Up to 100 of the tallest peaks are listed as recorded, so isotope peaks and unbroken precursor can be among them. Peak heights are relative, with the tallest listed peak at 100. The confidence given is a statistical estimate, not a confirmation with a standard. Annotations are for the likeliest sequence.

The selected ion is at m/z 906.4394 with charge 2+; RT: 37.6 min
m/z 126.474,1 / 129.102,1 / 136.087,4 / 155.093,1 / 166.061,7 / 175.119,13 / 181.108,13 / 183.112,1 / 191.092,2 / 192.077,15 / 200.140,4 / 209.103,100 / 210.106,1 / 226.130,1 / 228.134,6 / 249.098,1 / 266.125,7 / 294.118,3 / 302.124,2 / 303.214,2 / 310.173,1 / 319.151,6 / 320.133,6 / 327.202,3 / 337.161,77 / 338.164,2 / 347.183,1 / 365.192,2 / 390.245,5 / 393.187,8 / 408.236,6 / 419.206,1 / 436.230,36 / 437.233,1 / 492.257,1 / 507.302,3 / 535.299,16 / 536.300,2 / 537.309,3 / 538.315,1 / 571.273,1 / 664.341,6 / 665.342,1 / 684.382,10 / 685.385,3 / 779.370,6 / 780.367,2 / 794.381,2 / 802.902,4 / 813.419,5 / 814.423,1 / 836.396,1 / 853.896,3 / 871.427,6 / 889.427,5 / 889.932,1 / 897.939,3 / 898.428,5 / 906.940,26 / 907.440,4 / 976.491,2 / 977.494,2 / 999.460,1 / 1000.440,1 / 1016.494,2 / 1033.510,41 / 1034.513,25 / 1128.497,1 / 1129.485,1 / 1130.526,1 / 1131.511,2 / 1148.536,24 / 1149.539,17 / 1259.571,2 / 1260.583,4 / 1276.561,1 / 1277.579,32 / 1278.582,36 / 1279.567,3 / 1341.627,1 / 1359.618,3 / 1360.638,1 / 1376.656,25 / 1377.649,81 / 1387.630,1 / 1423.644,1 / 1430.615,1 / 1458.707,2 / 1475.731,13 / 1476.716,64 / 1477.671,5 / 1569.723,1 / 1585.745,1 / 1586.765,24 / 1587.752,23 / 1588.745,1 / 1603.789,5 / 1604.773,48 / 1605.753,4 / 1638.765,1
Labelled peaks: 175.119 (y1), 303.214 (y2), 390.245 (y3), 537.309 (y4), 684.382 (y5), 813.419 (y6), 976.491 (y7), 1033.510 (y8), 1148.536 (y9), 1277.579 (y10), 1376.656 (y11), 1603.789 (y13), 209.103 (b2), 337.161 (b3), 436.230 (b4), 535.299 (b5), 664.341 (b6), 779.370 (b7), 836.396 (b8), 999.460 (b9), 1128.497 (b10), 1130.526 (y9-H2O), 1131.511 (y9-NH3), 1259.571 (y10-H2O), 1359.618 (y11-NH3), 191.092 (b2-H2O), 319.151 (b3-H2O), 320.133 (b3-NH3), 419.206 (b4-NH3), 181.108 (a2), 408.236 (a4), 507.302 (a5), 200.140 (QV-CO internal), 228.134 (QV internal), 266.125 (HQ internal), 327.202 (QVV internal), 365.192 (HQV internal), 210.106 (b2 M+1), 338.164 (b3 M+1), 437.233 (b4 M+1), 536.300 (b5 M+1), 538.315 (y4 M+1), 665.342 (b6 M+1), 685.385 (y5 M+1), 780.367 (b7 M+1), 814.423 (y6 M+1), 977.494 (y7 M+1), 1034.513 (y8 M+1), 1149.539 (y9 M+1), 1278.582 (y10 M+1)
Plausible peptides:
* AHQVVEDGYEFFSKR (prob. 0.99)
Modifications: none; Precursor mass error: +0.2 ppm; Explained intensity: 59%; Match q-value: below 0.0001; Protein match: Serine/threonine-protein phosphatase (SMACR_00134, A0A8S8ZSG0); Taxon: Sordaria macrospora; Residues whose order the peaks leave open: A1-H2

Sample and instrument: The sample originates from Sordaria macrospora. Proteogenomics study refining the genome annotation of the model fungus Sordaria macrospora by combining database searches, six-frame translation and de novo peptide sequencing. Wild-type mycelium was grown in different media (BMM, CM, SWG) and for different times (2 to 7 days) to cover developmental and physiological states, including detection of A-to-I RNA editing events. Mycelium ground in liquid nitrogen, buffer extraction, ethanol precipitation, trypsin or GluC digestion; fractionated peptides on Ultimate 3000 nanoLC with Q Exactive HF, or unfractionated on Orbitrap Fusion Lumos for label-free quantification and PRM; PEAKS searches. Protease: trypsin.